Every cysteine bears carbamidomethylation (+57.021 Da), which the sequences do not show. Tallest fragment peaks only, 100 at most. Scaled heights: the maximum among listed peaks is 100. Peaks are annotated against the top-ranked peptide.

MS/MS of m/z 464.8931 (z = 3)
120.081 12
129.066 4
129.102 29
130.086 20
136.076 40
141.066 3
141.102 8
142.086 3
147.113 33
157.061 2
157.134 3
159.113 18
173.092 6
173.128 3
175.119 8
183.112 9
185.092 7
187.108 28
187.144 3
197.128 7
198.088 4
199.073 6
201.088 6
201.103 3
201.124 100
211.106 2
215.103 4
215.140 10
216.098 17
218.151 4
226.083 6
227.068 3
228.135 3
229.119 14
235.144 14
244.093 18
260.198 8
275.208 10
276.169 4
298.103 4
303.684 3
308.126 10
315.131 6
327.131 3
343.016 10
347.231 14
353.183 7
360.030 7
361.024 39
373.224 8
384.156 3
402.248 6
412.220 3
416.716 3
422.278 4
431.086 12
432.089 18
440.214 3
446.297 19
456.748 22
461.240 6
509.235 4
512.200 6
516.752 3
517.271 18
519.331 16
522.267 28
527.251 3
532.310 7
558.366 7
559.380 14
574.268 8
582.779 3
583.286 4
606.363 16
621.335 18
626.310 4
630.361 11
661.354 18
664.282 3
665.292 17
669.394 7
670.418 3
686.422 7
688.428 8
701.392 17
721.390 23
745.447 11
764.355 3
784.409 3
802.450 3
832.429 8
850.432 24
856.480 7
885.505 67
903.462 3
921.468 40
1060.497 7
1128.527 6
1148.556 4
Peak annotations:
147.113	y1 +K
275.208	y2 +K
422.278	y3 +F
519.331	y4 +P
606.363	y5 +S
303.684	y5++
721.390	y6 +D
850.432	y7 +E
921.468	y8 +A
461.240	y8++
582.779	y10++ +NE
229.119	b2 +DL
129.102	y1-H2O
130.086	y1-NH3
832.429	y7-H2O
416.716	y7-H2O++
903.462	y8-H2O
516.752	y9-H2O++
574.268	y10-NH3++
211.106	b2-H2O
201.124	a2
315.131	NEA internal
373.224	PFK internal
120.081	Imm-F
583.286	y10++ 13C
Top hit: DLNEAEDSPFKK
Posterior probability: 99%
Alternative assignments: none in contention
Modified residues: none
Elemental formula: C60H93N15O23
Share of listed intensity explained: 35%
Cleavages seen: 9 of 11
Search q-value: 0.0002
Order taken from the database: D1-L2, N3-E4

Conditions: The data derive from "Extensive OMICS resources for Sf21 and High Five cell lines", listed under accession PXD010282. The study's record names Spodoptera frugiperda and Trichoplusia ni. The sample: strain: High Five; material: cells; extract: tryptic peptides, high pH reversed-phase prefractionated; method: MaxQuant Andromeda peak list, HCD FTMS. Protease: trypsin. Charge deconvolution was applied to those fragments whose charge was readable.